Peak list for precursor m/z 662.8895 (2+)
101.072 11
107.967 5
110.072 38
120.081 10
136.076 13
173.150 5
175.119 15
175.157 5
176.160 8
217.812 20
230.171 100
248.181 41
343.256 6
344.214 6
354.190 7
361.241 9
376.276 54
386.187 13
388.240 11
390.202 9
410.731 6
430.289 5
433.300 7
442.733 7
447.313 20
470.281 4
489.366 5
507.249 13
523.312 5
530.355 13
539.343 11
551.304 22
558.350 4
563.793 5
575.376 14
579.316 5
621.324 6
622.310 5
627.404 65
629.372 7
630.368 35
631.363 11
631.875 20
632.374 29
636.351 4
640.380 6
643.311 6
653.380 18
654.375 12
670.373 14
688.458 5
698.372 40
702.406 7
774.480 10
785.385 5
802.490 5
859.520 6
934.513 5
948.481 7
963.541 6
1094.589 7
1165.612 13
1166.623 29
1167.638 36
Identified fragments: 376.28 = y1; 433.30 = y2; 530.36 = y3; 627.40 = y4; 774.48 = y5; 388.24 = b2; 551.30 = b3; 698.37 = b4; 523.31 = a3; 670.37 = a4; 654.38 = precursor-NH3++; 120.08 = immonium F; 136.08 = immonium Y; 230.17 = cleaved tag
Call: (tmt)-GTYFPPGK(tmt) - secure
PTMs: a TMT 6/10/11-plex tag on the N-terminus and a TMT 6/10/11-plex tag on K8
Molecular formula: C58[13C]8H99N11[15N]2O15
Calculated mass: 1323.7593 Da
Precursor mass error: +3.9 ppm
Matched intensity: 40%
Bonds covered: 6 of 7
From protein: Probable ATP-dependent RNA helicase DDX46 (Ddx46, Q62780)
Location: 971-978

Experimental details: Organism(s): Rattus norvegicus. Digestion was done with trypsin. MS2 spectra: HCD, acquired on Q Exactive HF.